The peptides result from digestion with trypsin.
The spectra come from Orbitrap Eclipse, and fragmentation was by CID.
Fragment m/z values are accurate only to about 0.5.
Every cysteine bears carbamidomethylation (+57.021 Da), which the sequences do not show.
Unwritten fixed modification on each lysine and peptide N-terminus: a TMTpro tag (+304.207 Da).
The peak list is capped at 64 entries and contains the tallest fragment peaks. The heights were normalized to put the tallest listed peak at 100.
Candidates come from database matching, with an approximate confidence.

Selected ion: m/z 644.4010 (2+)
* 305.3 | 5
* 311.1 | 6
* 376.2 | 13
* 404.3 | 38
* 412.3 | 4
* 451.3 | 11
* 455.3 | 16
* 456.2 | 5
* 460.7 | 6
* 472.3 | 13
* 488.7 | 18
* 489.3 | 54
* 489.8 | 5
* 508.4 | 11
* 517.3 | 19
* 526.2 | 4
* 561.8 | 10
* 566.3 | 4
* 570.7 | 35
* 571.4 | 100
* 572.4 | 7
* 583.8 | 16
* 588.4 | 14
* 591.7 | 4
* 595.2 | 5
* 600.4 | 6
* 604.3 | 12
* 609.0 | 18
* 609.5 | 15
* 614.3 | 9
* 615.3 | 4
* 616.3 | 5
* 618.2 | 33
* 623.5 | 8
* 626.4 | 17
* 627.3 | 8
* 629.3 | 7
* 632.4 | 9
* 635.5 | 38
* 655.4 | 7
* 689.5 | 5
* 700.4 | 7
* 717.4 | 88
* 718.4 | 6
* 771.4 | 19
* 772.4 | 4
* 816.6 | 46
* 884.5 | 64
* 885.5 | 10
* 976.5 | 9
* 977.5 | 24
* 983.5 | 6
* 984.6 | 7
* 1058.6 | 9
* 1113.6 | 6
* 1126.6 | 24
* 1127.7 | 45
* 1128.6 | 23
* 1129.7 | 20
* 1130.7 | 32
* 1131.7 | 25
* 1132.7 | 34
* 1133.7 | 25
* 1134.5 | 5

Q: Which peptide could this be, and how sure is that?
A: VLAEVPSLR
Posterior probability: 99%

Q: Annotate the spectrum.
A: 472.3 is y4, 571.4 is y5 +V, 700.4 is y6 +E, 771.4 is y7 +A, 884.5 is y8 +L, 404.3 is b1 +V, 517.3 is b2 +L, 588.4 is b3 +A, 717.4 is b4 +E, 816.6 is b5 +V, 1113.6 is b8 +PSL, 455.3 is y4-17, 376.2 is a1, 489.3 is a2, 635.5 is precursor-18^2, 456.2 is y4-17+i, 572.4 is y5+i, 718.4 is b4+i, 772.4 is y7+i, 885.5 is y8+i

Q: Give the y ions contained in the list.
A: y4, y5, y6, y7 and y8.